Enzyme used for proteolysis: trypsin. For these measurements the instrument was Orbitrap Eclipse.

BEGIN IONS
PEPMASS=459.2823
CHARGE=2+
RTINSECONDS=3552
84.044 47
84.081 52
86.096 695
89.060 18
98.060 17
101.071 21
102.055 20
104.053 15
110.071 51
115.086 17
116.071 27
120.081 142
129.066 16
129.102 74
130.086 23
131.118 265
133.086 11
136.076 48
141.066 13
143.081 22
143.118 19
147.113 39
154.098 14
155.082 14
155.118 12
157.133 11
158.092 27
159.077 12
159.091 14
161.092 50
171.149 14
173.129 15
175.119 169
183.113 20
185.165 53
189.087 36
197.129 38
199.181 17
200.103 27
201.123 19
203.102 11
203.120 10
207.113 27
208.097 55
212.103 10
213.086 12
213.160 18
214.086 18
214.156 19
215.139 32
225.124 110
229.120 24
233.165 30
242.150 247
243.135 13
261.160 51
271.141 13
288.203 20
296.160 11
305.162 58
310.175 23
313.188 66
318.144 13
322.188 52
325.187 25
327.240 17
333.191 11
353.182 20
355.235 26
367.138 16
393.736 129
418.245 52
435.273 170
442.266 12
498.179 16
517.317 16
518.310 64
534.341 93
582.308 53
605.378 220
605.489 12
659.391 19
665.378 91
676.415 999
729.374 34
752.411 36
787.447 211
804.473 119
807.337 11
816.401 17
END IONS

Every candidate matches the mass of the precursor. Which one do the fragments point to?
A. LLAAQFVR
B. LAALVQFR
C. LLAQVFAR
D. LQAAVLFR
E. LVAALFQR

D, i.e. LQAAVLFR.

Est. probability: 0.99
Peak annotations:
* 175.119 = y1 +R
* 322.188 = y2 +F
* 435.273 = y3 +L
* 534.341 = y4 +V
* 605.378 = y5 +A
* 676.415 = y6 +A
* 804.473 = y7 +Q
* 242.150 = b2 +LQ
* 313.188 = b3 +A
* 158.092 = y1-NH3
* 305.162 = y2-NH3
* 418.245 = y3-NH3
* 517.317 = y4-NH3
* 659.391 = y6-NH3
* 787.447 = y7-NH3
* 225.124 = b2-NH3
* 296.160 = b3-NH3
* 214.156 = a2
* 115.086 = int AA-CO
* 143.081 = int AA
* 185.165 = int VL-CO
* 200.103 = int QA
* 213.160 = int VL
* 233.165 = int LF-CO
* 261.160 = int LF
* 271.141 = int QAA
* 355.235 = int AAVL
* 84.044 = imm Q-NH3
* 86.096 = imm L/I
* 101.071 = imm Q
* 120.081 = imm F